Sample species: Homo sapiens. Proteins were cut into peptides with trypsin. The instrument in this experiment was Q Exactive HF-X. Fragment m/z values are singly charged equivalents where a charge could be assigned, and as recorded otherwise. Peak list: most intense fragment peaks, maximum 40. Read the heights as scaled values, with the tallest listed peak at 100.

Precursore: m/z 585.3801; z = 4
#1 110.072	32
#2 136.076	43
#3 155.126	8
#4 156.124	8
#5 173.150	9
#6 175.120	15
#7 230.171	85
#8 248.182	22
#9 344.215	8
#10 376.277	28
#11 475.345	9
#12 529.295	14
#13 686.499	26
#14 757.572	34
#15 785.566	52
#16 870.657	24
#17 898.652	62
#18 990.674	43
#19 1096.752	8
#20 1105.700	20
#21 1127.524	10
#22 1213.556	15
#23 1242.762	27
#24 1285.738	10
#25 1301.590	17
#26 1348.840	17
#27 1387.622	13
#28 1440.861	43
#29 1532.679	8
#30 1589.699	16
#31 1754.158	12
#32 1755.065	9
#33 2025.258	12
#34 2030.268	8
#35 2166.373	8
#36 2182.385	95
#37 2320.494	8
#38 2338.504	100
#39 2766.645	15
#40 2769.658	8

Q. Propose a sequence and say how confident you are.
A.
1) (+229.16)-VK(+229.16)VLPTHDASK(+229.16)VK(+229.16) [99%]

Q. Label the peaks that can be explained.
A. [(376.28, "y1"), (475.35, "y2"), (990.67, "y5"), (1105.70, "y6"), (1242.76, "y7"), (1440.86, "y9"), (686.50, "b2"), (785.57, "b3"), (898.65, "b4"), (1096.75, "b6"), (1348.84, "b8"), (757.57, "a3"), (870.66, "a4"), (2338.50, "precursor"), (110.07, "Imm-H"), (230.17, "cleaved tag")]

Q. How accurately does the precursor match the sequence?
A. Taking 585.3803 as the calculated m/z, the error equals -0.3 ppm.